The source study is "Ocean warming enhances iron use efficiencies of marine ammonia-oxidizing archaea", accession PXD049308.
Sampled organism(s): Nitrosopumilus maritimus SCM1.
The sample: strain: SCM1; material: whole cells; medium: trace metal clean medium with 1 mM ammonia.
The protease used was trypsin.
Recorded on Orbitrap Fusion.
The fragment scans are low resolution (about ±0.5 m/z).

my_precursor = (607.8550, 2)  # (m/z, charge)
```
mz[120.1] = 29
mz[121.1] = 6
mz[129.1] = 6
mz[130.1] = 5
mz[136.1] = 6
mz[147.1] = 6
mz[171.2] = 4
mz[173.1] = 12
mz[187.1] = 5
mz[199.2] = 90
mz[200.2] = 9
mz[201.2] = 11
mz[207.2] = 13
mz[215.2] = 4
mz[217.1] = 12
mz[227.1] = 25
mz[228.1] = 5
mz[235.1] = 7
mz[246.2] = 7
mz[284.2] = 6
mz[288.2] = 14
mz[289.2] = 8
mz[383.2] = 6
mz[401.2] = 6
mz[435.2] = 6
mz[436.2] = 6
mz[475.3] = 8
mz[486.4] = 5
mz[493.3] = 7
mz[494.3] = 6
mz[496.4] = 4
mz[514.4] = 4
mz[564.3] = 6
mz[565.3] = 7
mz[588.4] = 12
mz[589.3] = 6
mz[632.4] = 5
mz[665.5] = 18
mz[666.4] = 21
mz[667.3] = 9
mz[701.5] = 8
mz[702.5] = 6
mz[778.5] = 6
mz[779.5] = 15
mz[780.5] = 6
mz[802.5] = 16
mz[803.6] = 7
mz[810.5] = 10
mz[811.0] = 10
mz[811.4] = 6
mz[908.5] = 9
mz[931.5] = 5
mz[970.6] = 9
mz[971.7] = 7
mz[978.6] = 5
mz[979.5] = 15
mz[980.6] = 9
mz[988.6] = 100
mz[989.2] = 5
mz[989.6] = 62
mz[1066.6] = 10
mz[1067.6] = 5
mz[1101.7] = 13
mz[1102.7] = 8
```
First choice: IIGETLLNDVK (confidence 99%)
Elemental formula: C54H95N13O18; Precursor mass error: +3.0 ppm; Intensity explained: 44%; Bonds covered: 9 of 10; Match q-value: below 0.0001; Source protein: tRNA (guanine(37)-N(1))-methyltransferase (Nmar_0294, A9A406); Residues: 43-53
Assigned peaks:
| m/z | ion |
|---|---|
| 147.1 | y1 |
| 246.2 | y2 |
| 475.3 | y4 |
| 588.4 | y5 |
| 701.5 | y6 |
| 802.5 | y7 |
| 931.5 | y8 |
| 988.6 | y9 |
| 1101.7 | y10 |
| 227.1 | b2 |
| 284.2 | b3 |
| 514.4 | b5 |
| 129.1 | y1-H2O |
| 970.6 | y9-H2O |
| 496.4 | b5-H2O |
| 199.2 | a2 |
| 589.3 | y5 13C |
| 803.6 | y7 13C |
| 1102.7 | y10 13C |